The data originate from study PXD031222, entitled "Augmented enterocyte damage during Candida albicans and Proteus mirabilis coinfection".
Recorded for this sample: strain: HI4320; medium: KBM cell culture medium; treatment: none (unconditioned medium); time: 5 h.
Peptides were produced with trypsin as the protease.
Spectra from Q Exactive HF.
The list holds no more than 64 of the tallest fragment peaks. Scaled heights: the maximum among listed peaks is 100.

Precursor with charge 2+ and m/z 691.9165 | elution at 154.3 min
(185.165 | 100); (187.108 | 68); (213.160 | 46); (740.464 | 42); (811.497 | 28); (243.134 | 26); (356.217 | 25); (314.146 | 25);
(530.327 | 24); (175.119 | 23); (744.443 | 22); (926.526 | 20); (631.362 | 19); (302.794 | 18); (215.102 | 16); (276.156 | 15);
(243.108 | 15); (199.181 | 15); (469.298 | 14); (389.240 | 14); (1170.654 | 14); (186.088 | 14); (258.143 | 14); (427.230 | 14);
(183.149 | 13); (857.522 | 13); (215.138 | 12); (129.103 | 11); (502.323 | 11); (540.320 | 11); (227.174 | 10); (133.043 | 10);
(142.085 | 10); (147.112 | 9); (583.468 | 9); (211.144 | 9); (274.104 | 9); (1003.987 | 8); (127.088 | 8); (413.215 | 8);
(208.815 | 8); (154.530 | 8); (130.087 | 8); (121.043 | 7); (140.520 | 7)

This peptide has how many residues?
12 residues.

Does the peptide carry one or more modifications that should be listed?
No modification to report.

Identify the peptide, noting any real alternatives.
- IVANQIIELLEK, confident

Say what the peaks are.
129.103  y1-18
130.087  y1-17
147.112  y1
185.165  a2
213.160  b2
258.143  y2-18
276.156  y2
314.146  ANQ internal
356.217  IIE internal
389.240  y3
413.215  VANQ internal
427.230  ANQI internal
469.298  IIEL internal
502.323  y4
631.362  y5
744.443  y6
857.522  y7
1170.654  y10

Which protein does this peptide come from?
Shikimate kinase 1 (aroK, B4F0B0, Proteus mirabilis), residues 161 to 172.

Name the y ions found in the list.
y1, y2, y3, y4, y5, y6, y7 and y10.